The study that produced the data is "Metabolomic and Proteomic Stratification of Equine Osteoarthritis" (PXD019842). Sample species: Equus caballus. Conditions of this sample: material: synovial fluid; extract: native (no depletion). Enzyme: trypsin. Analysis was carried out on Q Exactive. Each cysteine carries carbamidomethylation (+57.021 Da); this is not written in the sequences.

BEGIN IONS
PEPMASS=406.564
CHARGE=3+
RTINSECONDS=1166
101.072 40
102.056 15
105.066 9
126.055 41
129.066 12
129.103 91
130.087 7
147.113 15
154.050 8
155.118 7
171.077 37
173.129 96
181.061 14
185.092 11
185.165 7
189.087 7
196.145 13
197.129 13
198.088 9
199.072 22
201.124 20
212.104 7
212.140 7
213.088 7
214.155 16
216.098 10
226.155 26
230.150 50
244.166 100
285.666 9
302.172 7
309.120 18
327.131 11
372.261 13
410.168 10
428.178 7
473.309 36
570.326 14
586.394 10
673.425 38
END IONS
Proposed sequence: ESQTVSITKPK
Conf.: confident, 99%
Mods: none
Elemental formula: C52H92N14O19
Calculated monoisotopic mass: 1216.6663 Da
Backbone bonds with an ion: 6 of 10
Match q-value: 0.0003
Measured neutral mass: 1216.670 Da
Marked peaks: [(101.072, "immonium Q"), (102.056, "a1"), (129.103, "y1-H2O"), (130.087, "y1-NH3"), (147.113, "y1"), (189.087, "a2"), (199.072, "b2-H2O"), (226.155, "y2-H2O"), (244.166, "y2"), (302.172, "int(SIT)"), (327.131, "b3-H2O"), (372.261, "y3"), (428.178, "b4-H2O"), (473.309, "y4"), (586.394, "y5"), (673.425, "y6")]